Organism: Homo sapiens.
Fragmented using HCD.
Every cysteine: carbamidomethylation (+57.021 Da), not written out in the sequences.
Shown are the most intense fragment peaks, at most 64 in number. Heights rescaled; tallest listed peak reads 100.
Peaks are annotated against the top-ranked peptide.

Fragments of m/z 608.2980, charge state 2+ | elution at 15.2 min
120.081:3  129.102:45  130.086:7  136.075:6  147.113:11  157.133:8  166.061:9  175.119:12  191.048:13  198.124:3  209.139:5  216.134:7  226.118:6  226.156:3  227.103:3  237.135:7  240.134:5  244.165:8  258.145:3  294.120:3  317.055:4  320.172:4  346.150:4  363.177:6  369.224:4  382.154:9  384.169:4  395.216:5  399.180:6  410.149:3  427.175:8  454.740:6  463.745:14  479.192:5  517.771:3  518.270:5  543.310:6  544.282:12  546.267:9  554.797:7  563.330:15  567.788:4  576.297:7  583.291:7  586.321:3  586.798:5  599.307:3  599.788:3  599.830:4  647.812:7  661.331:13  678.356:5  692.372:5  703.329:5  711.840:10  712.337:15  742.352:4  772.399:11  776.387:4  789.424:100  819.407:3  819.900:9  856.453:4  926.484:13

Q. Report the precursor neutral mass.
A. First m/z − 1.00728, then × 2: 1214.581 Da.

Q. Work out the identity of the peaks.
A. y1-H2O (129.102), y1-NH3 (130.086), imm. Y (136.075), y1 (147.113), b1 (191.048), internal VH-CO (209.139), b2-CH4SO (226.118), y2-H2O (226.156), internal PE (227.103), internal VH (237.135), y2 (244.165), internal YR (320.172), b3-CH4SO (363.177), y6^2+ (395.216), a3 (399.180), b3 (427.175), y7-H2O^2+ (454.740), y7^2+ (463.745), internal PEYR (546.267), y4 (563.330), precursor-CH4SO^2+ (576.297), precursor-NH3^2+ (599.788), y5 (692.372), y6-NH3 (772.399), y6 (789.424), y7 (926.484)

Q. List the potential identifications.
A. [Carbamyl]-M[Oxidation]VHPEYRPK (confidence 99%)

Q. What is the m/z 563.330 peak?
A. Ion: y4. m/z: 563.330. Corresponds to the last 4 residues (YRPK), charge 1+.

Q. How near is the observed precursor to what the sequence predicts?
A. The error is -4.3 ppm relative to the theoretical m/z of 608.3006.

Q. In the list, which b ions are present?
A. b1 and b3.